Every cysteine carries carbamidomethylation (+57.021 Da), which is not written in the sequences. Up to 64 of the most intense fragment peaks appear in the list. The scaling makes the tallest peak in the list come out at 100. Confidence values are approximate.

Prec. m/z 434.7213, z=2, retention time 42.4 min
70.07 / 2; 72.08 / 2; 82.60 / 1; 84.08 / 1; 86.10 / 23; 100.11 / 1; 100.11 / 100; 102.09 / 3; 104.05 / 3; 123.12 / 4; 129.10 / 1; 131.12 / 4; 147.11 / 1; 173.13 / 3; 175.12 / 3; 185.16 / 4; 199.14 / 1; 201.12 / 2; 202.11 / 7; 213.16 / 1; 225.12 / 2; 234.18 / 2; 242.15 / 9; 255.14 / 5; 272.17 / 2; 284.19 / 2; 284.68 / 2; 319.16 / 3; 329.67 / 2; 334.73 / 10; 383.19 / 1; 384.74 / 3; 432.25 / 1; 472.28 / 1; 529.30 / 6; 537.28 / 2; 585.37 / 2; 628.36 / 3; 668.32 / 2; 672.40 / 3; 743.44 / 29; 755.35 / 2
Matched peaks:
m/z 86.10: immonium L/I
m/z 104.05: immonium M
m/z 173.13: a2
m/z 175.12: y1
m/z 201.12: b2
m/z 537.28: y4
m/z 668.32: y5
m/z 755.35: y6
Rank 1: LSMNTFR [almost certain, 98%]
Mods: none | Molecular formula: C37H61N11O11S | Error: +0.9 ppm | Share of listed intensity explained: 15% | Cleavages seen: 4 of 6 | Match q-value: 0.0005 | Species: Ectocarpus siliculosus | Stretches of unproven order: N4-F6
Likely co-fragmented peptide: LQVPIGDK, 2+, precursor 435.26. Ions: y1 147.11, b2 242.15, y3 319.16, y4 432.25, y5 529.30, y6 628.36

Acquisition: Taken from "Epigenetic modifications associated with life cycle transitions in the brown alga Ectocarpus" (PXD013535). Derived from Ectocarpus siliculosus. The sample: strain: Ec32; material: histones from isolated nuclei; extract: acid-extracted histones, SDS-PAGE gel band, protease digest. The digest was prepared with trypsin. For these measurements the instrument was Q Exactive HF-X and fragmentation was done by HCD.